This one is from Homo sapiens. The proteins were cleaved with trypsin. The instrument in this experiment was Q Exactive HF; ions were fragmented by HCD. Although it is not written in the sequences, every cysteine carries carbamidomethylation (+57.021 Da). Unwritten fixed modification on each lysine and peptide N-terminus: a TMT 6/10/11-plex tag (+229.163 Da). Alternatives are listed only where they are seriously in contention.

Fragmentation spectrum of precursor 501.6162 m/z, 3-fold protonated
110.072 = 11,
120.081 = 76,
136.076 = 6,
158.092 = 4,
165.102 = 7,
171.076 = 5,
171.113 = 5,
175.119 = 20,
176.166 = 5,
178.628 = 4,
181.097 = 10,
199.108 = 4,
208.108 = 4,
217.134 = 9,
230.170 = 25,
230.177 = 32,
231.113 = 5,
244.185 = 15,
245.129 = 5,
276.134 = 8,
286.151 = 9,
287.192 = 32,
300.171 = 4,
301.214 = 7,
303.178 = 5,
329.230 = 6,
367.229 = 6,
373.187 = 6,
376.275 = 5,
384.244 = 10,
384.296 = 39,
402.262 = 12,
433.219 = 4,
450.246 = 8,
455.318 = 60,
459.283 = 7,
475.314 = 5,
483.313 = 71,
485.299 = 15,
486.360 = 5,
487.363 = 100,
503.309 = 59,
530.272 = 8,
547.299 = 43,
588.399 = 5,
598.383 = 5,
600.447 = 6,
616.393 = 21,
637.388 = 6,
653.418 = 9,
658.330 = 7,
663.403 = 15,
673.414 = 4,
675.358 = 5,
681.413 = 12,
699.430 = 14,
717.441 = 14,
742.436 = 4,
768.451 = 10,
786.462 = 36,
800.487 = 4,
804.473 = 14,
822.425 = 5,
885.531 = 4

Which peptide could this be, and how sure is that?
- GPVPTFQPFQR (prob. 99%)

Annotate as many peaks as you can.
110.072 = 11 [?],
120.081 = 76 [imm F],
136.076 = 6 [?],
158.092 = 4 [y1-NH3],
165.102 = 7 [?],
171.076 = 5 [?],
171.113 = 5 [?],
175.119 = 20 [y1],
176.166 = 5 [?],
178.628 = 4 [?],
181.097 = 10 [?],
199.108 = 4 [?],
208.108 = 4 [?],
217.134 = 9 [?],
230.170 = 25 [cleaved tag],
230.177 = 32 [?],
231.113 = 5 [?],
244.185 = 15 [?],
245.129 = 5 [?],
276.134 = 8 [?],
286.151 = 9 [y2-NH3],
287.192 = 32 [b1],
300.171 = 4 [?],
301.214 = 7 [?],
303.178 = 5 [y2],
329.230 = 6 [?],
367.229 = 6 [?],
373.187 = 6 [int FQP],
376.275 = 5 [?],
384.244 = 10 [b2],
384.296 = 39 [?],
402.262 = 12 [?],
433.219 = 4 [y3-NH3],
450.246 = 8 [y3],
455.318 = 60 [a3],
459.283 = 7 [?],
475.314 = 5 [?],
483.313 = 71 [b3],
485.299 = 15 [?],
486.360 = 5 [?],
487.363 = 100 [?],
503.309 = 59 [?],
530.272 = 8 [y4-NH3],
547.299 = 43 [y4],
588.399 = 5 [?],
598.383 = 5 [?],
600.447 = 6 [?],
616.393 = 21 [?],
637.388 = 6 [?],
653.418 = 9 [a5],
658.330 = 7 [y5-NH3],
663.403 = 15 [b5-H2O],
673.414 = 4 [?],
675.358 = 5 [y5],
681.413 = 12 [b5],
699.430 = 14 [?],
717.441 = 14 [?],
742.436 = 4 [?],
768.451 = 10 [?],
786.462 = 36 [?],
800.487 = 4 [?],
804.473 = 14 [?],
822.425 = 5 [y6],
885.531 = 4 [?]

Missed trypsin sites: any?
It has none.

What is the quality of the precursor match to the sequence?
The error is +1.5 ppm, given a calculated m/z of 501.6154.

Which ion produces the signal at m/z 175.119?
m/z 175.119 is y1: the last residue (R), charge 1+.

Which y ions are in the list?
y1, y2, y3, y4, y5 and y6.